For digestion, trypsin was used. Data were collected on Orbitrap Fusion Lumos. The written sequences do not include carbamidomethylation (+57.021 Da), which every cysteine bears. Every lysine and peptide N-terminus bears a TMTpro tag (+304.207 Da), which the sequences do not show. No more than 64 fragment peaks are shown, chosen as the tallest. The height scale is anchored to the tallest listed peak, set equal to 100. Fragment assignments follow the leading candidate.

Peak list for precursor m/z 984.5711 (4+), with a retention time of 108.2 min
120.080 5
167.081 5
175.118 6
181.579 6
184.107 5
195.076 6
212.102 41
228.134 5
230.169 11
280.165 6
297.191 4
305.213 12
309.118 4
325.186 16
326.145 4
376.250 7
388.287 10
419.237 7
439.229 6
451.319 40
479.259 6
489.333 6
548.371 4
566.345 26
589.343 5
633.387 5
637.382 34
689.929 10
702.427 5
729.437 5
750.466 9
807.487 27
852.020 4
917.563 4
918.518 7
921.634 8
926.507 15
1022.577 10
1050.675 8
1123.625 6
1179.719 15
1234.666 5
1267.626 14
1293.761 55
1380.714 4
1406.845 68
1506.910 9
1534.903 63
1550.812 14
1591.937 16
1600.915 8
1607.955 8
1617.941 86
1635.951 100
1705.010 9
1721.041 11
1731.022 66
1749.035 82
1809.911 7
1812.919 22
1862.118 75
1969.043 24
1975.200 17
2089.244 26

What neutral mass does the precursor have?
A neutral mass of 3934.255 Da follows from (m/z − 1.00728) × 4.

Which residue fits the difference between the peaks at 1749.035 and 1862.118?
Gap 113.083: leucine or isoleucine (L/I), residue mass 113.084.

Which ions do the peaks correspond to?
184.107 (int. NP-CO), 212.102 (int. NP), 228.134 (int. NI), 305.213 (whole tag), 325.186 (int. INP), 326.145 (int. NPN), 376.250 (b1), 439.229 (int. INPN), 451.319 (y1), 489.333 (b2), 566.345 (y2), 637.382 (y3), 750.466 (y4), 807.487 (y5), 918.518 (y6-NH3), 921.634 (b3), 1022.577 (y7), 1050.675 (b4), 1123.625 (y8), 1179.719 (b5), 1234.666 (y9-NH3), 1293.761 (b6), 1406.845 (b7), 1506.910 (a8), 1534.903 (b8), 1607.955 (a9), 1617.941 (b9-H2O), 1635.951 (b9), 1721.041 (a10), 1731.022 (b10-H2O), 1749.035 (b10), 1862.118 (b11), 1975.200 (b12), 2089.244 (b13)

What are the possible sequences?
ALKEENIQTLLINPNIATVQTSQGLADK (0.99)
Probably mixed in: DGLLPEDTFIVGYAR, 2+, precursor 985.53. Ions: 175.118 (y1), 926.507 (y8), 1267.626 (y11), 1380.714 (y12), 1550.812 (y14)